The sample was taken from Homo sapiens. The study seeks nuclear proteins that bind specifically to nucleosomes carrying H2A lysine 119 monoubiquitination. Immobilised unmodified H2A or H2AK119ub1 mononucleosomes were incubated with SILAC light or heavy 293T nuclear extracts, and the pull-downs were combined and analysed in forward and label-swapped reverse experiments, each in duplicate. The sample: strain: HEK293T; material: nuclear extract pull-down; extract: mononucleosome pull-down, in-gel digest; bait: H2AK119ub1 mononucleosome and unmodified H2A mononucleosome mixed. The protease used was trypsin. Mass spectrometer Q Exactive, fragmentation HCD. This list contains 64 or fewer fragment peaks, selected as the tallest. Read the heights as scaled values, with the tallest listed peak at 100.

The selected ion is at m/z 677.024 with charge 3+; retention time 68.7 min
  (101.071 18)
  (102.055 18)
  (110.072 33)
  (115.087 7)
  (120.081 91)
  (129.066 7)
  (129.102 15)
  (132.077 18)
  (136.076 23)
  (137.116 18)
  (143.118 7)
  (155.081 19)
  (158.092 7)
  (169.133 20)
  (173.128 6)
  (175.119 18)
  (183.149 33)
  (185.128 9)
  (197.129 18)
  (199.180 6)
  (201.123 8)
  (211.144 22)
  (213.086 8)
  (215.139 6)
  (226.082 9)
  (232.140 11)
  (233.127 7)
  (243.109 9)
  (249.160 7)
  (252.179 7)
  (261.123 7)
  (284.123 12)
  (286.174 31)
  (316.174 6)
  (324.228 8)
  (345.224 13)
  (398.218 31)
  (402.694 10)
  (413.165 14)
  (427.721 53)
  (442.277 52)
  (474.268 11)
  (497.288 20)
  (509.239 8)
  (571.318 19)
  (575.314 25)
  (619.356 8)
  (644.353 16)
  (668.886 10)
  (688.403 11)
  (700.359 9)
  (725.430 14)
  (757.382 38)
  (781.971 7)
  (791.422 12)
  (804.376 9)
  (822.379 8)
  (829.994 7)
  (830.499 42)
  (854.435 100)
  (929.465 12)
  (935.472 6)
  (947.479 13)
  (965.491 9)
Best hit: FLHVFFSSPLPGEEPIGR (99%)
Modifications: none
Calculated mass: 2028.0469 Da
Explained intensity: 58%
Bond coverage: 13 of 17
Order taken from the database: F1-H3, P9-L10
Fragment matches: imm E at 102.055, imm H at 110.072, imm F at 120.081, internal PG at 155.081, y1-NH3 at 158.092, y1 at 175.119, internal PL-CO at 183.149, internal PL at 211.144, y2 at 232.140, internal PGE at 284.123, y3 at 345.224, b3 at 398.218, internal PGEE at 413.165, y8++ at 427.721, y4 at 442.277, b4 at 497.288, y5 at 571.318, b5 at 644.353, y6 at 700.359, y7 at 757.382, b6 at 791.422, y8 at 854.435, b8-H2O at 947.479, b8 at 965.491